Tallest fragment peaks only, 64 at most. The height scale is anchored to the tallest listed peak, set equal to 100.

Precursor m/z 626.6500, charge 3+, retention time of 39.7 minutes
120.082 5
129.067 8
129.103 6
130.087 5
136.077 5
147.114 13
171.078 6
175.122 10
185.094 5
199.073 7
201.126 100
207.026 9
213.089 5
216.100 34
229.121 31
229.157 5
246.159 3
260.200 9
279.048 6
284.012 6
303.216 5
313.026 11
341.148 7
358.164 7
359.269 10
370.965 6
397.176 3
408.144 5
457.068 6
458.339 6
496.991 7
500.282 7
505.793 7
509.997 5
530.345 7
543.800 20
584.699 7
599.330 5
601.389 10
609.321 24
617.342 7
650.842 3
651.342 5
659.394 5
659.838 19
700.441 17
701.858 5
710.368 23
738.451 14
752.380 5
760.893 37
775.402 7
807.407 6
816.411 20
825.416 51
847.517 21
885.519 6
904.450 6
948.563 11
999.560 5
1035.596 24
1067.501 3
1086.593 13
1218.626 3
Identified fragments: y(1) +R 175.122; y(2) +K 303.216; y(4) +QV 530.345; y(5) +A 601.389; y(6) +H 738.451; y(7) +F 885.519; y(8) +N 999.560; y(8) 2+ 500.282; y(9) +S 1086.593; y(9) 2+ 543.800; y(10) 2+ +M 609.321; y(11) 2+ +T 659.838; y(12) 2+ +T 710.368; y(13) 2+ +T 760.893; y(14) 2+ +E 825.416; b(2) +DI 229.121; b(3) +E 358.164; y(11)-H2O 2+ 650.842; y(11)-NH3 2+ 651.342; y(12)-NH3 2+ 701.858; y(13)-NH3 2+ 752.380; y(14)-H2O 2+ 816.411; a(2) 201.126; imm. F 120.082
Plausible peptides:
#1 DIETTTMSNFHAQVKR, probability 0.99
Molecular formula: C79H128N24O27S
Protein: Lysine-specific demethylase RSBN1L (RSBN1L, Q6PCB5)
Protein's organism: Homo sapiens
Stretches of unproven order: D1-I2, Q13-V14

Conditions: Sample: Homo sapiens. Protein cleavage by trypsin. Precursor fragmentation: HCD.